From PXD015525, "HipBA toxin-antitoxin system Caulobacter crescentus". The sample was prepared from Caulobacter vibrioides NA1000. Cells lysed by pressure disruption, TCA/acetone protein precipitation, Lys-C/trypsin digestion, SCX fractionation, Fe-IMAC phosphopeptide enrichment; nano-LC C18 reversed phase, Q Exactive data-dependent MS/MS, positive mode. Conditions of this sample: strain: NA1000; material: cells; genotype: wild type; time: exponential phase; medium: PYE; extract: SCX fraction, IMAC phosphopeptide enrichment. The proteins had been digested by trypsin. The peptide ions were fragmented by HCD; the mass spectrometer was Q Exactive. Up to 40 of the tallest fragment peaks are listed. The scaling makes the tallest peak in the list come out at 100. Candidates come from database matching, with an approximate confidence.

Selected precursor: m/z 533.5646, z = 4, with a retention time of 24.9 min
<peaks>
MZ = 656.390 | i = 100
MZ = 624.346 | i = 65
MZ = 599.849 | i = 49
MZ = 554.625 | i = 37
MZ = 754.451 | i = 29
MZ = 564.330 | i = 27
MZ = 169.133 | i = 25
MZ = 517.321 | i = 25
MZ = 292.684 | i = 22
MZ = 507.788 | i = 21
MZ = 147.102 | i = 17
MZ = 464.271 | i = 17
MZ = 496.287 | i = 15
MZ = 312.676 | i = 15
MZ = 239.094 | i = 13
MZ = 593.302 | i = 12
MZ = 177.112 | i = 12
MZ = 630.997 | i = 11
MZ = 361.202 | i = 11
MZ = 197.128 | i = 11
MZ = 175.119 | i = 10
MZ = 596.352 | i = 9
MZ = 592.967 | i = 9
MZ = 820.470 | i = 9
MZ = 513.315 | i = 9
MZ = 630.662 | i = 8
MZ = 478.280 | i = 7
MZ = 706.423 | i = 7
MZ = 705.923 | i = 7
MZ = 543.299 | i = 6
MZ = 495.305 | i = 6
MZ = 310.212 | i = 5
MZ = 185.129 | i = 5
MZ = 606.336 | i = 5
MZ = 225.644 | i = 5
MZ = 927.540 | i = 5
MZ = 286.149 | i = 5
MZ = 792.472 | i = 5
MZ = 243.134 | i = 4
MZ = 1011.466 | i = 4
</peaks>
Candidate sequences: {"ERPLQPVLALSPEISAVRR": "weak", "ERPLQPVLALSPELSAVRR": "weak"}
Precursor neutral mass: 2130.229 Da
Annotated peaks for the first candidate: 169.133 int(PV-CO) | 175.119 y1 | 185.129 int(LA) | 197.128 int(PV) | 243.134 int(EI) | 286.149 b2 | 310.212 int(PVL) | 312.676 b5^2+ | 361.202 b6^2+ | 464.271 y8^2+ | 478.280 b4-H2O | 495.305 int(RPLQ) | 496.287 b4 | 507.788 y9^2+ | 564.330 y10^2+ | 596.352 a5 | 599.849 y11^2+ | 606.336 b5-H2O | 624.346 b5 | 656.390 y12^2+ | 705.923 y13^2+ | 706.423 y13^2+ isotope | 754.451 y14^2+ | 792.472 a7 | 820.470 b7 | 927.540 y8